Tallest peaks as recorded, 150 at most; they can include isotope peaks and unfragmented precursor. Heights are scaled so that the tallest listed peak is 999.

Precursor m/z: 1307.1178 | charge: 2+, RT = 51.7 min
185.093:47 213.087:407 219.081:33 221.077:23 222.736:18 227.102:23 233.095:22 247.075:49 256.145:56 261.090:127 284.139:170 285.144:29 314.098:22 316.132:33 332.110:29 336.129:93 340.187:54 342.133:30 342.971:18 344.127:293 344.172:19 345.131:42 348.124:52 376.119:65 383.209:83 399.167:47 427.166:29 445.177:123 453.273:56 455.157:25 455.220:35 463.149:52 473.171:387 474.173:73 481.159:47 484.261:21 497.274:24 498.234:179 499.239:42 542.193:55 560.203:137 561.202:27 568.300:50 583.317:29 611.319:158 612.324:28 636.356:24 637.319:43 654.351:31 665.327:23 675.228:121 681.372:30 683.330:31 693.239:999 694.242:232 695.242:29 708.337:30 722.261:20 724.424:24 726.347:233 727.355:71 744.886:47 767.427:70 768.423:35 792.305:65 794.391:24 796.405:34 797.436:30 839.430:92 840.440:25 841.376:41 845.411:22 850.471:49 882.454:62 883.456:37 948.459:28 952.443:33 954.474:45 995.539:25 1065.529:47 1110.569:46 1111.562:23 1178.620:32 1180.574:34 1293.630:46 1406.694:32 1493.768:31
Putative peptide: LDPWVDIDPELLSNITVPDMESD
Est. probability: 0.99
Competing matches: none close
Modifications: none
Elemental formula: C115H177N25O42S
Precursor error: +0.3 ppm
Share of listed intensity explained: 62%
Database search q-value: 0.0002
Residues whose order the peaks leave open: L1-V5, P9-E10, N14-T16, P18-D19, M20-E21, S22-D23
Explained peaks: 221.077 -> y2, 332.110 -> y3-H2O, 340.187 -> PEL internal, 344.127 -> PDM internal, 345.131 -> PDM internal isotope, 348.124 -> MES internal, 376.119 -> DME internal, 383.209 -> PWV internal, 399.167 -> DPW internal, 453.273 -> PELL internal, 463.149 -> y4-H2O, 473.171 -> PDME internal, 474.173 -> PDME internal isotope, 481.159 -> y4, 498.234 -> DPWV internal, 499.239 -> DPWV internal isotope, 560.203 -> PDMES internal, 561.202 -> PDMES internal isotope, 611.319 -> b5, 612.324 -> b5 isotope, 654.351 -> PELLSN internal, 675.228 -> y6-H2O, 693.239 -> y6, 694.242 -> y6 isotope, 695.242 -> y6 2nd isotope, 708.337 -> b6-H2O, 726.347 -> b6, 727.355 -> b6 isotope, 792.305 -> y7, 839.430 -> b7, 840.440 -> b7 isotope, 954.474 -> b8, 1180.574 -> b10, 1293.630 -> b11, 1406.694 -> b12, 1493.768 -> b13

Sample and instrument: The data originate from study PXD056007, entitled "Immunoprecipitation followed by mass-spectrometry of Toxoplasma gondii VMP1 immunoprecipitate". Species sampled: Toxoplasma gondii RH. Protease used: trypsin. Setup: Q Exactive HF, HCD.